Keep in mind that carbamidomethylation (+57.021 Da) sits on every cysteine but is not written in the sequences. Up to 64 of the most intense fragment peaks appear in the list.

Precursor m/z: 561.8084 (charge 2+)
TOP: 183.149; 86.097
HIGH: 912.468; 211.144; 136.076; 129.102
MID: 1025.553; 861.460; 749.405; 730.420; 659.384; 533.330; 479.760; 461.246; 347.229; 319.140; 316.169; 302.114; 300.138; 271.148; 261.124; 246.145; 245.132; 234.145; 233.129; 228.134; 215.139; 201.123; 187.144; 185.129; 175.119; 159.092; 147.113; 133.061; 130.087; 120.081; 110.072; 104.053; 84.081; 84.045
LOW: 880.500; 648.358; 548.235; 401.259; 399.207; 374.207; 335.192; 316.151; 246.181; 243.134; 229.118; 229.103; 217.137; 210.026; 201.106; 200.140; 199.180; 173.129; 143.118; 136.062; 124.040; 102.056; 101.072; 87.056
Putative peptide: PIYTDSVISK
Confidence in the match: firm, 99%
PTMs: none | Precursor mass error: +4.8 ppm | Intensity explained: 59% | Cleavages seen: 8 of 9 | Precursor neutral mass: 1121.602 Da
Assignments: 147.113 -> y1+ | 234.145 -> y2+ | 347.229 -> y3+ | 533.330 -> y5+ | 648.358 -> y6+ | 749.405 -> y7+ | 912.468 -> y8+ | 1025.553 -> y9+ | 211.144 -> b2+ | 374.207 -> b3+ | 129.102 -> y1-H2O+ | 130.087 -> y1-NH3+ | 316.169 -> y6-NH3++ | 183.149 -> a2+ | 173.129 -> int. IS-CO | 201.123 -> int. IS | 84.081 -> Imm-K-NH3 | 86.097 -> Imm-L/I | 136.076 -> Imm-Y

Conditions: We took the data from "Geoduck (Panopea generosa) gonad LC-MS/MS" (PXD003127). Gonad tissue sonicated in 6 M urea, reduced (TCEP), alkylated (iodoacetamide), trypsin digested, desalted on Macrospin C18; 90 min C18 nanoLC gradient on Q Exactive HF, data-dependent MS/MS, technical triplicates. The sample: organism: Panopea generosa; material: gonad. For digestion, trypsin was used. Fragmentation = HCD.